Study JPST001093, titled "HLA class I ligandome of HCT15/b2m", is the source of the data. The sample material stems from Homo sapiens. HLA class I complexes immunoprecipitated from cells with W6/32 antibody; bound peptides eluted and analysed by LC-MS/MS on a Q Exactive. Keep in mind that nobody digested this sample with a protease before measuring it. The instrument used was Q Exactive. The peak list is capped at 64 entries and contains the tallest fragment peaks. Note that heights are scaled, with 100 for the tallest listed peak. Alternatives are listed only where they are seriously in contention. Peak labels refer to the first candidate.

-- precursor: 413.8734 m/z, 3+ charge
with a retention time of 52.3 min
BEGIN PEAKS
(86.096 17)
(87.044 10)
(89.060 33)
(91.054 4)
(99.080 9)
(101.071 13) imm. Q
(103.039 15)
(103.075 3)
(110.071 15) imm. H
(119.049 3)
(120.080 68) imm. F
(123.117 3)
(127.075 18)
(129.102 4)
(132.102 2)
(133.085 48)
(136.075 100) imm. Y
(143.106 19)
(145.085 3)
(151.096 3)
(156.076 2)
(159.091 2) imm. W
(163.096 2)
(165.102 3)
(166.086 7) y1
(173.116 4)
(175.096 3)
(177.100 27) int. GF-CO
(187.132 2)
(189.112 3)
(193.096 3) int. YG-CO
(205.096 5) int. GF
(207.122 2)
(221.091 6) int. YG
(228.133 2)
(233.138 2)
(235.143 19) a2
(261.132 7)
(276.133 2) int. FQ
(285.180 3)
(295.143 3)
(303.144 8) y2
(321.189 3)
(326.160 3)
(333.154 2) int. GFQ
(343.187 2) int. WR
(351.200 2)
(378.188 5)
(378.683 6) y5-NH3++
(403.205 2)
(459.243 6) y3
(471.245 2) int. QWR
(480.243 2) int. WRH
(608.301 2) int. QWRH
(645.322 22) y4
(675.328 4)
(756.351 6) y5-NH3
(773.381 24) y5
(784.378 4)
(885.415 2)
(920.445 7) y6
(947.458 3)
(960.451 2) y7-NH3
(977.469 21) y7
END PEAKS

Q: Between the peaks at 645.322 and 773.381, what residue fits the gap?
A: For a gap of 128.059, the match is glutamine (Q), with residue mass 128.059.

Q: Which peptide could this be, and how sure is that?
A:
* VYGFQWRHF: secure

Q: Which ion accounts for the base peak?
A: The ion at m/z 136.075 is imm. Y, corresponding to the immonium ion of tyrosine.

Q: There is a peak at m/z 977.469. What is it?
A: The signal at m/z 977.469 corresponds to y7, namely the last 7 residues (GFQWRHF), charge 1+.

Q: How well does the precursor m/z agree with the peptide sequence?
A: Compared with the calculated m/z (413.8734), the error amounts to -0.1 ppm.